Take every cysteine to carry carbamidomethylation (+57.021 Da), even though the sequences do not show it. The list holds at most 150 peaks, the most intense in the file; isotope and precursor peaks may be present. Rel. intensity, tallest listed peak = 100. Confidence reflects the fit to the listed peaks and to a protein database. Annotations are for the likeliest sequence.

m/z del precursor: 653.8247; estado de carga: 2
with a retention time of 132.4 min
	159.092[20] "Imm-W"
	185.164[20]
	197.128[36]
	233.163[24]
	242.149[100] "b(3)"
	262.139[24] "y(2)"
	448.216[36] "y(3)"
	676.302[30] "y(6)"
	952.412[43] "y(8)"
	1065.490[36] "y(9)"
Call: AAVLFEGGNWDK - strong, 90%
Modifications: none
Molecular formula: C60H87N15O18
Calculated monoisotopic mass: 1305.6354 Da
Error: -0.4 ppm
Bond coverage: 5 of 11
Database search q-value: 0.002
Precursor neutral mass: 1305.635 Da
Order not shown by the fragments: A1-V3, F5-E6, G7-N9, D11-K12

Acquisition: Field populations of the nitrogen-fixing cyanobacterium Trichodesmium were sampled over a diel cycle in the subtropical Atlantic to follow day-night oscillations of the proteome. Colonies were collected in biological triplicate at several time points, and the study asks how photosynthesis and nitrogen fixation can occur together during the day. Protease for the digest: trypsin. Data acquired on Q Exactive HF.